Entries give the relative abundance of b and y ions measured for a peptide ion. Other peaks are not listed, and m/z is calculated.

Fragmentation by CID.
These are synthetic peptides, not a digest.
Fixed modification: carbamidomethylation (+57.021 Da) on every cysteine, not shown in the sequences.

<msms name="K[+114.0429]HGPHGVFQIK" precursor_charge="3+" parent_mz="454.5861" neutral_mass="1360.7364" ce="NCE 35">
<ms2>
<pt mz="147.113" intensity="0.12" ann="y1"/>
<pt mz="194.631" intensity="0.02" ann="y3^2"/>
<pt mz="260.197" intensity="0.10" ann="y2"/>
<pt mz="268.166" intensity="0.04" ann="y4^2"/>
<pt mz="317.700" intensity="0.01" ann="y5^2"/>
<pt mz="336.172" intensity="0.50" ann="b5^2"/>
<pt mz="346.211" intensity="0.02" ann="y6^2"/>
<pt mz="364.683" intensity="0.24" ann="b6^2"/>
<pt mz="380.204" intensity="0.52" ann="b2"/>
<pt mz="388.255" intensity="0.07" ann="y3"/>
<pt mz="414.217" intensity="0.62" ann="b7^2"/>
<pt mz="437.226" intensity="0.35" ann="b3"/>
<pt mz="463.266" intensity="0.06" ann="y8^2"/>
<pt mz="487.751" intensity="0.16" ann="b8^2"/>
<pt mz="491.777" intensity="1.00" ann="y9^2"/>
<pt mz="534.278" intensity="0.12" ann="b4"/>
<pt mz="535.324" intensity="0.31" ann="y4"/>
<pt mz="551.781" intensity="0.64" ann="b9^2"/>
<pt mz="560.307" intensity="0.63" ann="y10^2"/>
<pt mz="608.323" intensity="0.40" ann="b10^2"/>
<pt mz="634.392" intensity="0.12" ann="y5"/>
<pt mz="671.337" intensity="0.08" ann="b5"/>
<pt mz="691.414" intensity="0.66" ann="y6"/>
<pt mz="728.359" intensity="0.02" ann="b6"/>
<pt mz="827.427" intensity="0.04" ann="b7"/>
<pt mz="828.473" intensity="0.04" ann="y7"/>
<pt mz="925.525" intensity="0.02" ann="y8"/>
<pt mz="974.495" intensity="0.01" ann="b8"/>
<pt mz="982.547" intensity="0.04" ann="y9"/>
<pt mz="1102.554" intensity="0.01" ann="b9"/>
</ms2>
</msms>

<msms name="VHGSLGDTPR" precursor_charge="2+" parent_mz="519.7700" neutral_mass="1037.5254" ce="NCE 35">
<ms2>
<pt mz="175.119" intensity="0.01" ann="y1"/>
<pt mz="237.135" intensity="0.42" ann="b2"/>
<pt mz="272.172" intensity="0.02" ann="y2"/>
<pt mz="294.156" intensity="0.05" ann="b3"/>
<pt mz="329.680" intensity="0.02" ann="y6^2"/>
<pt mz="373.219" intensity="0.22" ann="y3"/>
<pt mz="381.188" intensity="0.03" ann="b4"/>
<pt mz="470.236" intensity="0.64" ann="y9^2"/>
<pt mz="488.246" intensity="0.03" ann="y4"/>
<pt mz="494.272" intensity="0.08" ann="b5"/>
<pt mz="545.268" intensity="0.13" ann="y5"/>
<pt mz="551.294" intensity="0.01" ann="b6"/>
<pt mz="658.352" intensity="0.07" ann="y6"/>
<pt mz="666.321" intensity="0.16" ann="b7"/>
<pt mz="745.384" intensity="0.09" ann="y7"/>
<pt mz="767.368" intensity="0.02" ann="b8"/>
<pt mz="802.405" intensity="1.00" ann="y8"/>
</ms2>
</msms>

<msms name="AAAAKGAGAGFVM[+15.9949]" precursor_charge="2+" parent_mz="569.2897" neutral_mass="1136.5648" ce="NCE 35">
<ms2>
<pt mz="166.053" intensity="0.20" ann="y1"/>
<pt mz="214.119" intensity="0.04" ann="b3"/>
<pt mz="265.122" intensity="0.13" ann="y2"/>
<pt mz="285.156" intensity="0.07" ann="b4"/>
<pt mz="299.669" intensity="0.01" ann="b8^2"/>
<pt mz="335.188" intensity="0.01" ann="b9^2"/>
<pt mz="412.190" intensity="0.05" ann="y3"/>
<pt mz="413.251" intensity="0.07" ann="b5"/>
<pt mz="427.215" intensity="0.04" ann="y9^2"/>
<pt mz="437.233" intensity="0.07" ann="b11^2"/>
<pt mz="462.734" intensity="0.07" ann="y10^2"/>
<pt mz="469.212" intensity="0.18" ann="y4"/>
<pt mz="470.272" intensity="0.08" ann="b6"/>
<pt mz="486.767" intensity="0.27" ann="b12^2"/>
<pt mz="498.253" intensity="0.32" ann="y11^2"/>
<pt mz="533.771" intensity="0.07" ann="y12^2"/>
<pt mz="540.249" intensity="0.09" ann="y5"/>
<pt mz="541.309" intensity="0.37" ann="b7"/>
<pt mz="597.270" intensity="0.23" ann="y6"/>
<pt mz="598.331" intensity="0.14" ann="b8"/>
<pt mz="668.307" intensity="0.02" ann="y7"/>
<pt mz="669.368" intensity="0.22" ann="b9"/>
<pt mz="725.329" intensity="0.16" ann="y8"/>
<pt mz="726.389" intensity="0.13" ann="b10"/>
<pt mz="853.424" intensity="0.10" ann="y9"/>
<pt mz="873.458" intensity="0.23" ann="b11"/>
<pt mz="924.461" intensity="0.06" ann="y10"/>
<pt mz="972.526" intensity="1.00" ann="b12"/>
<pt mz="995.498" intensity="0.02" ann="y11"/>
</ms2>
</msms>

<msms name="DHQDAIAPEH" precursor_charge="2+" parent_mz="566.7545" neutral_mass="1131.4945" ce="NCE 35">
<ms2>
<pt mz="253.093" intensity="0.48" ann="b2"/>
<pt mz="283.650" intensity="0.02" ann="y5^2"/>
<pt mz="285.119" intensity="0.05" ann="y2"/>
<pt mz="340.654" intensity="0.03" ann="b6^2"/>
<pt mz="376.172" intensity="0.02" ann="b7^2"/>
<pt mz="381.152" intensity="0.25" ann="b3"/>
<pt mz="382.172" intensity="1.00" ann="y3"/>
<pt mz="424.698" intensity="0.05" ann="b8^2"/>
<pt mz="440.712" intensity="0.06" ann="y8^2"/>
<pt mz="453.209" intensity="0.81" ann="y4"/>
<pt mz="489.220" intensity="0.13" ann="b9^2"/>
<pt mz="496.179" intensity="0.41" ann="b4"/>
<pt mz="509.241" intensity="0.65" ann="y9^2"/>
<pt mz="637.330" intensity="0.22" ann="y6"/>
<pt mz="680.300" intensity="0.62" ann="b6"/>
<pt mz="751.337" intensity="0.89" ann="b7"/>
<pt mz="752.357" intensity="0.67" ann="y7"/>
<pt mz="848.390" intensity="0.06" ann="b8"/>
<pt mz="880.416" intensity="0.43" ann="y8"/>
<pt mz="977.432" intensity="0.27" ann="b9"/>
</ms2>
</msms>

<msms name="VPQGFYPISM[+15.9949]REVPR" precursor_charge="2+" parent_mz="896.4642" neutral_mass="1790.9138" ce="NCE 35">
<ms2>
<pt mz="272.172" intensity="0.31" ann="y2"/>
<pt mz="371.240" intensity="1.00" ann="y3"/>
<pt mz="382.208" intensity="0.12" ann="b4"/>
<pt mz="500.283" intensity="0.25" ann="y4"/>
<pt mz="502.271" intensity="0.25" ann="y8^2"/>
<pt mz="529.277" intensity="0.31" ann="b5"/>
<pt mz="550.798" intensity="0.12" ann="y9^2"/>
<pt mz="632.329" intensity="0.19" ann="y10^2"/>
<pt mz="656.384" intensity="0.19" ann="y5"/>
<pt mz="692.340" intensity="0.81" ann="b6"/>
<pt mz="705.864" intensity="0.19" ann="y11^2"/>
<pt mz="711.348" intensity="0.19" ann="b12^2"/>
<pt mz="734.374" intensity="0.75" ann="y12^2"/>
<pt mz="760.882" intensity="0.19" ann="b13^2"/>
<pt mz="789.393" intensity="0.44" ann="b7"/>
<pt mz="798.404" intensity="0.62" ann="y13^2"/>
<pt mz="803.419" intensity="0.25" ann="y6"/>
<pt mz="809.408" intensity="0.38" ann="b14^2"/>
<pt mz="846.930" intensity="0.81" ann="y14^2"/>
<pt mz="902.477" intensity="0.12" ann="b8"/>
<pt mz="1100.588" intensity="0.25" ann="y9"/>
<pt mz="1263.651" intensity="0.19" ann="y10"/>
<pt mz="1292.646" intensity="0.25" ann="b11"/>
<pt mz="1421.688" intensity="0.81" ann="b12"/>
<pt mz="1467.741" intensity="0.12" ann="y12"/>
<pt mz="1520.757" intensity="0.50" ann="b13"/>
<pt mz="1617.809" intensity="0.19" ann="b14"/>
</ms2>
</msms>

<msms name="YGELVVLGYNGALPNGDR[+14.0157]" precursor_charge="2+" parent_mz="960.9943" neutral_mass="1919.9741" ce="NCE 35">
<ms2>
<pt mz="350.135" intensity="0.03" ann="b3"/>
<pt mz="361.183" intensity="0.02" ann="y3"/>
<pt mz="463.219" intensity="0.05" ann="b4"/>
<pt mz="464.236" intensity="0.01" ann="y9^2"/>
<pt mz="475.226" intensity="0.03" ann="y4"/>
<pt mz="545.767" intensity="0.01" ann="y10^2"/>
<pt mz="562.287" intensity="0.11" ann="b5"/>
<pt mz="572.279" intensity="1.00" ann="y5"/>
<pt mz="630.820" intensity="0.03" ann="y12^2"/>
<pt mz="661.356" intensity="0.19" ann="b6"/>
<pt mz="685.363" intensity="0.37" ann="y6"/>
<pt mz="729.889" intensity="0.04" ann="y14^2"/>
<pt mz="756.400" intensity="0.13" ann="y7"/>
<pt mz="774.440" intensity="0.27" ann="b7"/>
<pt mz="786.431" intensity="0.03" ann="y15^2"/>
<pt mz="813.421" intensity="0.37" ann="y8"/>
<pt mz="831.461" intensity="0.15" ann="b8"/>
<pt mz="850.952" intensity="0.02" ann="y16^2"/>
<pt mz="879.463" intensity="0.02" ann="y17^2"/>
<pt mz="927.464" intensity="0.35" ann="y9"/>
<pt mz="994.524" intensity="0.12" ann="b9"/>
<pt mz="1090.528" intensity="0.30" ann="y10"/>
<pt mz="1108.567" intensity="0.13" ann="b10"/>
<pt mz="1147.549" intensity="0.99" ann="y11"/>
<pt mz="1165.589" intensity="0.04" ann="b11"/>
<pt mz="1236.626" intensity="0.22" ann="b12"/>
<pt mz="1260.633" intensity="0.44" ann="y12"/>
<pt mz="1349.710" intensity="0.78" ann="b13"/>
<pt mz="1359.702" intensity="0.38" ann="y13"/>
<pt mz="1458.770" intensity="0.06" ann="y14"/>
<pt mz="1560.806" intensity="0.03" ann="b15"/>
<pt mz="1732.854" intensity="0.04" ann="b17"/>
</ms2>
</msms>

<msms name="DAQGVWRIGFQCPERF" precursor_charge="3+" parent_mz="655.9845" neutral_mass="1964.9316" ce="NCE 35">
<ms2>
<pt mz="315.130" intensity="0.03" ann="b3"/>
<pt mz="322.187" intensity="0.02" ann="y2"/>
<pt mz="354.660" intensity="0.02" ann="y5^2"/>
<pt mz="372.151" intensity="0.04" ann="b4"/>
<pt mz="407.204" intensity="0.02" ann="b7^2"/>
<pt mz="418.690" intensity="0.03" ann="y6^2"/>
<pt mz="471.220" intensity="0.14" ann="b5"/>
<pt mz="492.224" intensity="0.06" ann="y7^2"/>
<pt mz="520.735" intensity="0.03" ann="y8^2"/>
<pt mz="548.283" intensity="0.14" ann="y4"/>
<pt mz="565.791" intensity="0.03" ann="b10^2"/>
<pt mz="577.277" intensity="0.05" ann="y9^2"/>
<pt mz="629.820" intensity="0.05" ann="b11^2"/>
<pt mz="708.313" intensity="0.10" ann="y5"/>
<pt mz="709.835" intensity="0.12" ann="b12^2"/>
<pt mz="748.367" intensity="1.00" ann="y11^2"/>
<pt mz="797.901" intensity="0.07" ann="y12^2"/>
<pt mz="813.400" intensity="0.03" ann="b7"/>
<pt mz="822.883" intensity="0.02" ann="b14^2"/>
<pt mz="826.412" intensity="0.77" ann="y13^2"/>
<pt mz="836.372" intensity="0.05" ann="y6"/>
<pt mz="890.441" intensity="0.10" ann="y14^2"/>
<pt mz="900.934" intensity="0.08" ann="b15^2"/>
<pt mz="926.484" intensity="0.03" ann="b8"/>
<pt mz="983.506" intensity="0.06" ann="b9"/>
<pt mz="1040.462" intensity="0.03" ann="y8"/>
<pt mz="1130.574" intensity="0.01" ann="b10"/>
<pt mz="1153.546" intensity="0.01" ann="y9"/>
</ms2>
</msms>

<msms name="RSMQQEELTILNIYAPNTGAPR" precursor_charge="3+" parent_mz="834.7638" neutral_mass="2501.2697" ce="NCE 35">
<ms2>
<pt mz="272.172" intensity="0.04" ann="y2"/>
<pt mz="343.209" intensity="0.01" ann="y3"/>
<pt mz="392.209" intensity="0.01" ann="y8^2"/>
<pt mz="400.230" intensity="0.02" ann="y4"/>
<pt mz="501.278" intensity="0.02" ann="y5"/>
<pt mz="530.283" intensity="0.02" ann="y10^2"/>
<pt mz="552.261" intensity="0.03" ann="b9^2"/>
<pt mz="587.304" intensity="0.01" ann="y11^2"/>
<pt mz="608.803" intensity="0.03" ann="b10^2"/>
<pt mz="615.321" intensity="0.01" ann="y6"/>
<pt mz="631.298" intensity="0.01" ann="b5"/>
<pt mz="643.846" intensity="0.02" ann="y12^2"/>
<pt mz="665.345" intensity="0.13" ann="b11^2"/>
<pt mz="700.388" intensity="0.03" ann="y13^2"/>
<pt mz="712.374" intensity="0.52" ann="y7"/>
<pt mz="722.367" intensity="0.22" ann="b12^2"/>
<pt mz="750.912" intensity="0.04" ann="y14^2"/>
<pt mz="760.341" intensity="0.05" ann="b6"/>
<pt mz="778.909" intensity="1.00" ann="b13^2"/>
<pt mz="783.411" intensity="0.36" ann="y8"/>
<pt mz="807.454" intensity="0.13" ann="y15^2"/>
<pt mz="860.440" intensity="0.25" ann="b14^2"/>
<pt mz="871.975" intensity="0.03" ann="y16^2"/>
<pt mz="889.383" intensity="0.02" ann="b7"/>
<pt mz="895.959" intensity="0.52" ann="b15^2"/>
<pt mz="936.497" intensity="0.02" ann="y17^2"/>
<pt mz="944.485" intensity="0.02" ann="b16^2"/>
<pt mz="946.474" intensity="0.57" ann="y9"/>
<pt mz="1000.526" intensity="0.01" ann="y18^2"/>
<pt mz="1001.507" intensity="0.03" ann="b17^2"/>
<pt mz="1002.467" intensity="0.02" ann="b8"/>
<pt mz="1052.031" intensity="0.03" ann="b18^2"/>
<pt mz="1059.558" intensity="0.05" ann="y10"/>
<pt mz="1064.555" intensity="0.02" ann="y19^2"/>
<pt mz="1080.541" intensity="0.07" ann="b19^2"/>
<pt mz="1103.515" intensity="0.02" ann="b9"/>
<pt mz="1116.060" intensity="0.30" ann="b20^2"/>
<pt mz="1130.076" intensity="0.01" ann="y20^2"/>
<pt mz="1164.586" intensity="0.01" ann="b21^2"/>
<pt mz="1173.601" intensity="0.07" ann="y11"/>
<pt mz="1216.599" intensity="0.03" ann="b10"/>
<pt mz="1286.685" intensity="0.02" ann="y12"/>
<pt mz="1329.683" intensity="0.02" ann="b11"/>
</ms2>
</msms>